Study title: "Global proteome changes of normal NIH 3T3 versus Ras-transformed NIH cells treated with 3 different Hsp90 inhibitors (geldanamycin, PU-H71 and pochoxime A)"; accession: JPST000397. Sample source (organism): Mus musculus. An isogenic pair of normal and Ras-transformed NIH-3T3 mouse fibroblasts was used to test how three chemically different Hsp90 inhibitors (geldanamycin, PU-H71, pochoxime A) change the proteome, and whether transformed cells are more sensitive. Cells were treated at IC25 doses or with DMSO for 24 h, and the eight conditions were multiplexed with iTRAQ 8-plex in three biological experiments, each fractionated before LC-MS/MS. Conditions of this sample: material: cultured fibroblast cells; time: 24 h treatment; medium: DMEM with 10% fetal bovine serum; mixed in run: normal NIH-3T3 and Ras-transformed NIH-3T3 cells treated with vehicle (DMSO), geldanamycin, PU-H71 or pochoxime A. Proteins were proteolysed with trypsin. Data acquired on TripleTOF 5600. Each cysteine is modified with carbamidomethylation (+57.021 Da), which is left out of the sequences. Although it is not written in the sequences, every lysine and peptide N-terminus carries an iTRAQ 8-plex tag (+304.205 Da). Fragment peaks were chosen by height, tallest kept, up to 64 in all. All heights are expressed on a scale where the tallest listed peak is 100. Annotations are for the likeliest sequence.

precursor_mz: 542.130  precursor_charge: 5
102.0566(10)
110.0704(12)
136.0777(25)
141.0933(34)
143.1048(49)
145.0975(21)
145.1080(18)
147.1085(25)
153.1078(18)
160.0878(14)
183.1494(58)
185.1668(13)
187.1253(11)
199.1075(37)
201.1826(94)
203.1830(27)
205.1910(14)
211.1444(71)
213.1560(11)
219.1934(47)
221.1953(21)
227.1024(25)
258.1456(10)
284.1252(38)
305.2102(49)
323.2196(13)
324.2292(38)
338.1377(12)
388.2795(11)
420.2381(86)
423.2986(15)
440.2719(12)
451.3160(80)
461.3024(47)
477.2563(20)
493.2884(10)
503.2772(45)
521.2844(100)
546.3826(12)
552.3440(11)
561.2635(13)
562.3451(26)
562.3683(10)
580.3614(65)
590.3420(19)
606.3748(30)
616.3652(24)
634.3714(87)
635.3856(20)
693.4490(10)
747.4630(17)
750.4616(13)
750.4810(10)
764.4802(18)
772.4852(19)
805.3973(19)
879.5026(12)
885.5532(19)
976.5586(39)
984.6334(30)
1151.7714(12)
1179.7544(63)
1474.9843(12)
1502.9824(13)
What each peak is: b2 = 521.2844; b3 = 634.3714; b1 = 420.2381; y1 = 451.3160; y2 = 580.3614; b5 = 1179.7544; whole tag = 305.2102; b2-18 = 503.2772; y6 = 976.5586; internal PEG = 284.1252; internal PLL = 324.2292; a3 = 606.3748; y2-18 = 562.3451; b3-18 = 616.3652; b4 = 747.4630; internal PLLV = 423.2986; y4 = 750.4616; b8 = 1502.9824; y5 = 879.5026; a8 = 1474.9843; a2 = 493.2884; y3 = 693.4490
Candidate: DTIIKPLLVEPEGLEK (almost certain)
Calculated monoisotopic mass: 2705.6347 Da
Bond coverage: 12 of 15
Protein's organism: Bos taurus
Stretches of unproven order: P6-L8, V9-E10